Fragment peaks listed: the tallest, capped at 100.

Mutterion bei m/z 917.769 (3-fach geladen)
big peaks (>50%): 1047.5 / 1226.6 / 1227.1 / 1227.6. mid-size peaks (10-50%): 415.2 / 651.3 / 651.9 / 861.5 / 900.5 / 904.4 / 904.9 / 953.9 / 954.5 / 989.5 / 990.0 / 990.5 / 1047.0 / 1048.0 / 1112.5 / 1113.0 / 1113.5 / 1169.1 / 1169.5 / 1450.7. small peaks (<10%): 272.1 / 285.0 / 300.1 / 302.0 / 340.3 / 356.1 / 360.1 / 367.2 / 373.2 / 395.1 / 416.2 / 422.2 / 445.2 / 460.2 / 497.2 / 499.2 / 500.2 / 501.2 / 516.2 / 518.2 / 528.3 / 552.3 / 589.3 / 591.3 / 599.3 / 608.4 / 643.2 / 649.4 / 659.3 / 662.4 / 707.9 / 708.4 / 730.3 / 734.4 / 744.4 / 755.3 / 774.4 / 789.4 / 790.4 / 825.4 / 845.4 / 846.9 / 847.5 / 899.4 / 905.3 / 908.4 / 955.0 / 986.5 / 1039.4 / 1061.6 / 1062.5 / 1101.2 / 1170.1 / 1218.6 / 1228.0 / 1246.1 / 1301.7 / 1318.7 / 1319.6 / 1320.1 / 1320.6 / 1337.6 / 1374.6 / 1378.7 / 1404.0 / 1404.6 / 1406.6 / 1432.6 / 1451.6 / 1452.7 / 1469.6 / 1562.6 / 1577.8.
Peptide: IWDLMDAVDDYIPTPERDTNKPF
Confidence in the match: 0.99
Modifications: none
Molecular formula: C124H183N29O40S
Theoretical neutral mass: 2750.2898 Da
Intensity explained: 33%
Backbone bonds with an ion: 11 of 22
Protein: Elongation factor Tu (tuf, A0A1W1W9E9)
Location: 194-216
Precursor neutral mass: 2750.285 Da
Order not shown by the fragments: I1-W2, D6-A7, P13-T14, P15-F23
Interpreted peaks: y21 2+ at 1226.6, y19 2+ at 1112.5, y18 2+ at 1047.0, y15 2+ at 904.4, y11 2+ at 651.3, y17 2+ or y8-NH3 at 989.5, y20 2+ at 1169.1, y16 2+ at 953.9, b3 at 415.2, b12 at 1450.7, y13 2+ at 789.4, y14 2+ at 846.9, b7 at 845.4, y12 2+ at 707.9, y9 2+ at 552.3, b4 at 528.3, y11 at 1301.7, b5 at 659.3, b2 at 300.1, b11 at 1337.6, b12 13C at 1451.6, y5-NH3 at 589.3, y13 at 1577.8

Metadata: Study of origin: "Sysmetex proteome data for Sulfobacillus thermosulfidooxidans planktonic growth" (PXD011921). Species sampled: Sulfobacillus thermosulfidooxidans. Sample details: strain: DSM 9293; genome: GCF_900176145.1; material: planktonic cells. Proteins were digested with trypsin. MS used: LTQ Orbitrap Elite. MS2 resolution: low (0.5 m/z tolerance).